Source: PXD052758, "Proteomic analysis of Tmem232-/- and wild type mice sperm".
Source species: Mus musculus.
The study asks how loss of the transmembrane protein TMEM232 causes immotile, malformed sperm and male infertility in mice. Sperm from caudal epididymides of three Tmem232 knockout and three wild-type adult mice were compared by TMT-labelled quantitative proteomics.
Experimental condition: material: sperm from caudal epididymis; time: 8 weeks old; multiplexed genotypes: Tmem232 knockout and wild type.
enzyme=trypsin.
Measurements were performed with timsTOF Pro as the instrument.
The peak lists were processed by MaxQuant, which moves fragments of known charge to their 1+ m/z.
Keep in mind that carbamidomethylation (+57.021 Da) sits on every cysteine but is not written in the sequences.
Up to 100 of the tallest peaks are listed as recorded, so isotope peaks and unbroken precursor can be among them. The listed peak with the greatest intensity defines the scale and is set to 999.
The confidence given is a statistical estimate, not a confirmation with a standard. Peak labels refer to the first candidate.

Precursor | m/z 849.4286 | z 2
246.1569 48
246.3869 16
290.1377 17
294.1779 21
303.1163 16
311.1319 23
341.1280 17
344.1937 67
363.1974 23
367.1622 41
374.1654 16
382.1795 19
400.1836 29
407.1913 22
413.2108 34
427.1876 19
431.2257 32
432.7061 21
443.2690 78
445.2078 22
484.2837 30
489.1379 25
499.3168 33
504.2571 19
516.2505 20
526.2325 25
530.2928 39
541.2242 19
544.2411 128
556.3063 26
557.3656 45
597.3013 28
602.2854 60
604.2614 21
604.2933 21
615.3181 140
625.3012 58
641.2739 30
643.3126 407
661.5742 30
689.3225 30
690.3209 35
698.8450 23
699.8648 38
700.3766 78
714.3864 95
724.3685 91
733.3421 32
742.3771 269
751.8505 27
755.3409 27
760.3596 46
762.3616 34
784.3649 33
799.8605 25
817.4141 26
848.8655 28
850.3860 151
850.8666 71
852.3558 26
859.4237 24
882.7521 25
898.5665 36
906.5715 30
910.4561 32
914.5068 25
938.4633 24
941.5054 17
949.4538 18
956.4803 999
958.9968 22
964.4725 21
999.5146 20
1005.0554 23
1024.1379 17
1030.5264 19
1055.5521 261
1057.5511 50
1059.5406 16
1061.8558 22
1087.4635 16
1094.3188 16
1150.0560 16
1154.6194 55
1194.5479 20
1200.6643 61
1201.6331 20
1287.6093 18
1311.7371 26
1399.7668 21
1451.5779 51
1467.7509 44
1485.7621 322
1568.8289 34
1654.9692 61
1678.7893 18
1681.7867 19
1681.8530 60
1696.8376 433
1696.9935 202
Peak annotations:
246.16	y(2)
443.27	int(PFVV)
526.23	b(5)-H2O
544.24	b(5)
602.29	y(6)
615.32	a(6)
625.30	b(6)-H2O
643.31	b(6)
689.32	y(7)
699.86	y(14)++
714.39	a(7)
724.37	b(7)-H2O
742.38	b(7)
760.36	y(8)
859.42	y(9)
938.46	y(10)-H2O
956.48	y(10)
1055.55	y(11)
1154.62	y(12)
1467.75	y(15)-H2O
1485.76	y(15)
Top candidate: PDSPFVVPVASPSGDAR, near certain, 99%
Theoretical neutral mass: 1696.8420 Da; Precursor error: +0.4 ppm; Matched intensity: 52%; Bonds covered: 10 of 16; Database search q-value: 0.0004; Source protein: Filamin-A (Flna, Q8BTM8); Taxon: Mus musculus; Precursor neutral mass: 1696.843 Da; Order not fixed by the main ion series: P1-D2, P4-F5, P12-D15, A16-R17